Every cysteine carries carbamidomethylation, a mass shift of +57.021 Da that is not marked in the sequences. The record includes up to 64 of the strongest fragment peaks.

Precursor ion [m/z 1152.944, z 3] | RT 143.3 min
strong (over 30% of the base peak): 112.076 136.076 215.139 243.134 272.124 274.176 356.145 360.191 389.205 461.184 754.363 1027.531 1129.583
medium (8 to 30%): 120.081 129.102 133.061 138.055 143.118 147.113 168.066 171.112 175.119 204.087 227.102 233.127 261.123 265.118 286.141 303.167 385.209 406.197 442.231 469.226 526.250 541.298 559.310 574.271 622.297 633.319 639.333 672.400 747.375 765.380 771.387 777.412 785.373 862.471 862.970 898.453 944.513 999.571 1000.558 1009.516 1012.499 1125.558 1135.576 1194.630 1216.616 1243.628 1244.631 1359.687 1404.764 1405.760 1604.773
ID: EIYPYVIQELRPTLNELGISTPEELGLDK[+27.9949]V
Conf.: possible, 40%
Measured neutral mass: 3455.810 Da
Annotation: 136.08 immonium Y, 215.14 a(2), 243.13 b(2), 274.18 y(2), 286.14 internal-STP, 356.15 internal-PEE, 360.19 internal-PYV, 385.21 internal-LDK[+27.9949], 389.21 y(3), 406.20 b(3), 442.23 internal-GLDK[+27.9949], 469.23 internal-PEEL, 526.25 internal-PEELG, 541.30 y(5)-H2O, 559.31 y(5), 639.33 internal-PEELGL, 672.40 y(6), 747.38 b(6)-H2O, 765.38 b(6), 1009.52 y(9)-H2O, 1027.53 y(9), 1135.58 b(9), 1404.76 b(11), 1405.76 b(11) iso1

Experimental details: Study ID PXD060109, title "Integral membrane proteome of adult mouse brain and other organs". The sample comes from Mus musculus. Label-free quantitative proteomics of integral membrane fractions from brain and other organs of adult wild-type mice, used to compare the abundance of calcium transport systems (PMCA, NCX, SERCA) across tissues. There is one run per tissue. The sample: genotype: wild type; material: skeletal muscle; extract: integral membrane fraction (carbonate-extracted); time: adult. Cleavage enzyme: trypsin.